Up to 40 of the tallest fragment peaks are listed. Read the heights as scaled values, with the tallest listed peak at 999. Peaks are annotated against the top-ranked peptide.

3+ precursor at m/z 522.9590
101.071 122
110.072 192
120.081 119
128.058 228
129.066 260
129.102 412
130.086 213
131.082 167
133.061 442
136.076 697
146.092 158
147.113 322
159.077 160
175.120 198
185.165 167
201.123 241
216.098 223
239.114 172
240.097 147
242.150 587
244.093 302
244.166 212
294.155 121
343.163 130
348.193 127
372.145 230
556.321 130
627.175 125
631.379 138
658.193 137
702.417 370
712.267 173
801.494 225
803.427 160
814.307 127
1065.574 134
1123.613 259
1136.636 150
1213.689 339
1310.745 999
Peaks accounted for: {"y13": 1310.745, "y1-H2O": 129.102, "y12": 1213.689, "y1": 147.113, "y1-NH3": 130.086, "b2-H2O": 239.114, "b2-NH3": 240.097, "int PGTS": 343.163, "a1": 101.071}
Top candidate: QQPGAELVRPGTSVK
P(correct): 60%
Not ruled out: -

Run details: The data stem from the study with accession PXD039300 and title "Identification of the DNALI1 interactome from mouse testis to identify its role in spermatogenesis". Sample origin: Mus musculus. The sample: material: testis; genotype: wild type; treatment: anti-DNALI1 immunoprecipitation; extract: anti-DNALI1 immunoprecipitate; method: Orbitrap Fusion HCD DDA. The protein sample was treated with trypsin for digestion. Peaks come from MaxQuant's processed lists, in which most multiply charged fragments are given as 1+.